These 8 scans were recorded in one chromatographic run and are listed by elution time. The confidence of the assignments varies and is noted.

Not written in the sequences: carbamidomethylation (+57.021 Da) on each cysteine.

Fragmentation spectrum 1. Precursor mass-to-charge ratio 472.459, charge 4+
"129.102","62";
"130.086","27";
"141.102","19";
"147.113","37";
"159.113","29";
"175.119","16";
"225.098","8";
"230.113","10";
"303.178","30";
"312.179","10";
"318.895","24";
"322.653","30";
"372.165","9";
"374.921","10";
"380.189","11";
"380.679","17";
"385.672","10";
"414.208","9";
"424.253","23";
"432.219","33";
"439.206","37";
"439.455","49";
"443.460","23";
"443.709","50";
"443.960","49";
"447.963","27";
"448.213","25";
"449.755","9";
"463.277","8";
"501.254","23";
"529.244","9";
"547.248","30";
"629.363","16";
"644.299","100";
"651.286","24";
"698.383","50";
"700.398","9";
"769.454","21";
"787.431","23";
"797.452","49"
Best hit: SVS[Phospho]HGSNHTQKPDEQR (0.30) / SVSHGS[Phospho]NHTQKPDEQR (0.30) / S[Phospho]VSHGSNHTQKPDEQR (0.30)
Same sequence; the site is what is uncertain.
Measured neutral mass: 1885.807 Da
Matched peaks under the best match:
* 159.113 = a2
* 175.119 = y1
* 303.178 = y2
* 322.653 = y5 2+
* 380.189 = y9 3+
* 414.208 = y3-H2O
* 432.219 = y3
* 447.963 = prec-H3PO4 4+
* 448.213 = prec-H3PO4 4+ M+1
* 501.254 = y8 2+
* 547.248 = y4
* 644.299 = y5
* 651.286 = b7-H3PO4

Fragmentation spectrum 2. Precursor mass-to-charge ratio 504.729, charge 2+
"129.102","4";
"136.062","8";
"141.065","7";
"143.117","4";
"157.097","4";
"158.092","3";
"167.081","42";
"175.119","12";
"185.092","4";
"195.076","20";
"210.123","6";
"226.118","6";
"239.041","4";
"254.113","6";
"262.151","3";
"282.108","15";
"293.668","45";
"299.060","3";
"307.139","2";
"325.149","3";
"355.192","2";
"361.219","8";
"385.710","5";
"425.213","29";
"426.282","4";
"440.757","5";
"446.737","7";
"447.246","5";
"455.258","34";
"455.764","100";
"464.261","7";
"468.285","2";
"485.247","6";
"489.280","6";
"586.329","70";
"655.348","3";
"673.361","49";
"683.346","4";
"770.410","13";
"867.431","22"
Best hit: S[Phospho]APSPTNVR (0.40) / S[Phospho]APPSTNVR (0.35)
The order of two neighbouring residues is in doubt.
Measured neutral mass: 1007.443 Da
Matched peaks under the best match:
* 141.065 = b2-H3PO4
* 158.092 = y1-NH3
* 175.119 = y1
* 239.041 = b2
* 293.668 = y5 2+
* 325.149 = b4-H3PO4
* 385.710 = y7 2+
* 489.280 = y4
* 586.329 = y5
* 655.348 = y6-H2O
* 673.361 = y6
* 770.410 = y7

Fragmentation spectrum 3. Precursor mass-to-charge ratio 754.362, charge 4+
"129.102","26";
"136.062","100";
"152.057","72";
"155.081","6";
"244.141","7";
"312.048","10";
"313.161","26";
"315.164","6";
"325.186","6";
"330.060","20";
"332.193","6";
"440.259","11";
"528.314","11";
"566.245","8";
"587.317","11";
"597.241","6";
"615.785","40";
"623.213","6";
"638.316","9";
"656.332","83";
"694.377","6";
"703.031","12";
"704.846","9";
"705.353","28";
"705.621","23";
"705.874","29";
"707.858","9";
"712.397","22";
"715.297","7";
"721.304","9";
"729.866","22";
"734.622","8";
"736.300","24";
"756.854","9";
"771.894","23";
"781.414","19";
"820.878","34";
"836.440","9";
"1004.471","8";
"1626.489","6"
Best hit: RSS[Phospho]PSARPPDVPGQQPQAAKS[Phospho]PSPVQGK (0.80)
Measured neutral mass: 3013.419 Da
Matched peaks:
* 129.102 = y1-H2O
* 244.141 = b2
* 313.161 = b3-H3PO4
* 315.164 = y3-NH3
* 325.186 = int PVQ
* 332.193 = y3
* 528.314 = y5
* 566.245 = b10 2+
* 615.785 = b11 2+
* 694.377 = y7-H2O
* 707.858 = b14-H3PO4 2+
* 712.397 = y7
* 729.866 = prec-H3PO4 4+
* 756.854 = b14 2+
* 771.894 = b15-H3PO4 2+
* 781.414 = y8-H3PO4
* 820.878 = b15 2+
* 1004.471 = b19 2+

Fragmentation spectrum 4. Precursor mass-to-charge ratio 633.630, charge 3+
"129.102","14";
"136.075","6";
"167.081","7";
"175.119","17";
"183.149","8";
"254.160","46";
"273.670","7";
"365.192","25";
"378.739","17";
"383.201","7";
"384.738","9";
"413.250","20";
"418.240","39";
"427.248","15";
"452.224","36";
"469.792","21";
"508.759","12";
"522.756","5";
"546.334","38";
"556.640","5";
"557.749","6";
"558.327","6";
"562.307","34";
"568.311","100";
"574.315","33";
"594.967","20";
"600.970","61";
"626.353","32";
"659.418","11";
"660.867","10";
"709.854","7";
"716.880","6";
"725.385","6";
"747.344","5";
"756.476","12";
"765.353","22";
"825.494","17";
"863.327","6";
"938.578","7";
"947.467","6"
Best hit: RPES[Phospho]PSEIS[Phospho]PIKGSVR (0.99)
Modified residues: phosphorylation on S4 and phosphorylation on S9 | Monoisotopic mass: 1897.8700 Da | Share of listed intensity explained: 59% | Bonds covered: 8 of 15 | Measured neutral mass: 1897.868 Da
Matched peaks:
* 175.119 = y1
* 254.160 = b2
* 273.670 = y5 2+
* 365.192 = b3-H2O
* 378.739 = y7 2+
* 383.201 = b3
* 413.250 = y8-H3PO4 2+
* 418.240 = y4
* 452.224 = b4-H3PO4
* 469.792 = y9-H3PO4 2+
* 546.334 = y5
* 600.970 = prec-H3PO4 3+
* 626.353 = y12-H3PO4 2+
* 659.418 = y6
* 709.854 = y13-H3PO4 2+
* 756.476 = y7
* 765.353 = b7-H3PO4
* 825.494 = y8-H3PO4
* 863.327 = b7
* 938.578 = y9-H3PO4

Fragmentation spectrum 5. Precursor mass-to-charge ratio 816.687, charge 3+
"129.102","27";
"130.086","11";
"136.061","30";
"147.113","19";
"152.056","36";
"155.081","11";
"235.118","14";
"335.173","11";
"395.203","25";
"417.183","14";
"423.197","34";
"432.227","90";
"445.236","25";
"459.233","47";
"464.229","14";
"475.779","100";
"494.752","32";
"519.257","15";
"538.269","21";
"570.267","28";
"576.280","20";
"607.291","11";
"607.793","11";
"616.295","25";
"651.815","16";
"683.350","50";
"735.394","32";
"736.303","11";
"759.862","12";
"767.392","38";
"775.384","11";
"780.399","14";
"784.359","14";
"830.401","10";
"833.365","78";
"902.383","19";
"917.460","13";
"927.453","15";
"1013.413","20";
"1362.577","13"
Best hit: DGLHFLPHASSS[Phospho]AQSPCGSPGMK (0.40) / DGLHFLPHASSSAQS[Phospho]PCGSPGMK (0.30) / DGLHFLPHASS[Phospho]SAQSPCGSPGMK (0.25)
Same sequence; the site is what is uncertain.
Measured neutral mass: 2447.039 Da
Matched peaks under the best match:
* 129.102 = y1-H2O
* 130.086 = y1-NH3
* 147.113 = y1
* 155.081 = int PG
* 235.118 = int PH
* 335.173 = y3
* 395.203 = a4
* 417.183 = y8 2+
* 423.197 = b4
* 432.227 = y4
* 459.233 = b8 2+
* 494.752 = b9 2+
* 519.257 = y5
* 538.269 = b10 2+
* 570.267 = b5
* 576.280 = y6
* 616.295 = b12-H3PO4 2+
* 651.815 = b13-H3PO4 2+
* 683.350 = b6
* 736.303 = y7
* 780.399 = b7
* 833.365 = y8
* 902.383 = y9-H2O
* 917.460 = b8
* 1362.577 = y14-H3PO4

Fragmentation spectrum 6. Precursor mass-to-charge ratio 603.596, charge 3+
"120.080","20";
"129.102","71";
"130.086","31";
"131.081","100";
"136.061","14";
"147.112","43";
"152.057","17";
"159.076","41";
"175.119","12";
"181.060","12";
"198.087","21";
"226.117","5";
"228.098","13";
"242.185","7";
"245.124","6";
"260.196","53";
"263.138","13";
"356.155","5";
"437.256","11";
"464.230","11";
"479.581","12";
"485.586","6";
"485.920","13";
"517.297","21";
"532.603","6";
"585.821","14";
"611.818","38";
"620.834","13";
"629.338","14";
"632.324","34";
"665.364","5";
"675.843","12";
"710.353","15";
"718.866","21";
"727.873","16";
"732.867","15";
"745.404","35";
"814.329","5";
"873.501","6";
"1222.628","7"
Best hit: SAS[Phospho]QSS[Phospho]LDKLDQELK (0.85) / S[Phospho]ASQSS[Phospho]LDKLDQELK (0.10)
Same sequence; the site is what is uncertain.
Modified residues: phosphorylation on S3 and phosphorylation on S6 | Monoisotopic mass: 1807.7642 Da | Share of listed intensity explained: 61% | Bonds covered: 7 of 14 | Measured neutral mass: 1807.766 Da
Matched peaks under the best match:
* 129.102 = y1-H2O
* 130.086 = y1-NH3
* 131.081 = a2
* 147.112 = y1
* 159.076 = b2
* 228.098 = b3-H3PO4
* 242.185 = y2-H2O
* 260.196 = y2
* 356.155 = b4-H3PO4
* 437.256 = y7 2+
* 517.297 = y4
* 585.821 = y10-H3PO4 2+
* 629.338 = y11-H3PO4 2+
* 632.324 = y5
* 745.404 = y6
* 873.501 = y7

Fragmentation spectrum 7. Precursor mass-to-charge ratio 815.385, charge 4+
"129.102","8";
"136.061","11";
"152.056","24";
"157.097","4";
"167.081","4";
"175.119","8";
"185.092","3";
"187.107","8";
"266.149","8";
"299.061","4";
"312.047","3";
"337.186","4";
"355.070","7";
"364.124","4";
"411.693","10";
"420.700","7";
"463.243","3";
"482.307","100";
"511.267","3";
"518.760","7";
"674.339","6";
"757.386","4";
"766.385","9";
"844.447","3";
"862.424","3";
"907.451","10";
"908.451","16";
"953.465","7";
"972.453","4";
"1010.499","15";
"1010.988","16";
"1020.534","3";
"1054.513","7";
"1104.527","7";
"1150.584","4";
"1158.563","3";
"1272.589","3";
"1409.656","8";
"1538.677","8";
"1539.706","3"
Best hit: S[Phospho]PVKPM[Oxidation]DSITSPSIAELHNSVTNCDPPLR (0.85)
Modified residues: phosphorylation on S1 and oxidation on M6 | Monoisotopic mass: 3257.5098 Da | Share of listed intensity explained: 54% | Bonds covered: 9 of 28 | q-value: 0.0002 | Measured neutral mass: 3257.511 Da
Matched peaks:
* 157.097 = int SP-CO
* 167.081 = b2-H3PO4
* 175.119 = y1
* 185.092 = int SP
* 187.107 = int SV
* 266.149 = b3-H3PO4
* 364.124 = b3
* 420.700 = b8-H3PO4 2+
* 482.307 = y4
* 953.465 = b9-H3PO4
* 972.453 = y8
* 1010.499 = y18 2+
* 1054.513 = b10-H3PO4
* 1104.527 = y20 2+
* 1158.563 = y10
* 1272.589 = y11
* 1409.656 = y12

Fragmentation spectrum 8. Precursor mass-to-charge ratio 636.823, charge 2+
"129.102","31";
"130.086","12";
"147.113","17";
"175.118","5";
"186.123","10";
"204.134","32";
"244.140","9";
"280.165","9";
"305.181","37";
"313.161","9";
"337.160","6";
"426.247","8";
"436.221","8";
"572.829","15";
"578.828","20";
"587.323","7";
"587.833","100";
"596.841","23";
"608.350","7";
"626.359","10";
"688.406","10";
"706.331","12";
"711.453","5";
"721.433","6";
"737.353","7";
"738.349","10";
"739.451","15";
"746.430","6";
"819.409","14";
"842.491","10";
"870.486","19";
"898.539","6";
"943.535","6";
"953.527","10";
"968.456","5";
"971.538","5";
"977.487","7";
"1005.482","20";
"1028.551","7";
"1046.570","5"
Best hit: RSS[Phospho]LLSLMTGK (0.90) / RS[Phospho]SLLSLMTGK (0.05)
Same sequence; the site is what is uncertain.
Modified residues: phosphorylation on S3 | Monoisotopic mass: 1271.6309 Da | Share of listed intensity explained: 65% | Bonds covered: 5 of 10 | Measured neutral mass: 1271.631 Da
Matched peaks under the best match:
* 129.102 = y1-H2O
* 130.086 = y1-NH3
* 147.113 = y1
* 186.123 = y2-H2O
* 204.134 = y2
* 244.140 = b2
* 305.181 = y3
* 313.161 = b3-H3PO4
* 426.247 = b4-H3PO4
* 436.221 = y4
* 587.833 = prec-H3PO4 2+
* 626.359 = b6-H3PO4
* 706.331 = b6-H2O
* 739.451 = b7-H3PO4
* 819.409 = b7-H2O
* 870.486 = b8-H3PO4
* 968.456 = b8
* 971.538 = b9-H3PO4
* 1028.551 = b10-H3PO4

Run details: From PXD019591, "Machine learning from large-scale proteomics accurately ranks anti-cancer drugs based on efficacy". The sample was prepared from Homo sapiens. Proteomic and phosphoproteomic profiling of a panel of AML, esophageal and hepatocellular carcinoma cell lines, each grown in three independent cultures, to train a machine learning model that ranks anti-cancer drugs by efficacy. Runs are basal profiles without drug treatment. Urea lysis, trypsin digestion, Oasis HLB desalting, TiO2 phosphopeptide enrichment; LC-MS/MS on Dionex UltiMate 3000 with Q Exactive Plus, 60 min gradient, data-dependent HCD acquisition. Sample conditions: material: cancer cell line. Protein cleavage by trypsin. For these measurements the instrument was Q Exactive Plus and fragmentation was done by HCD.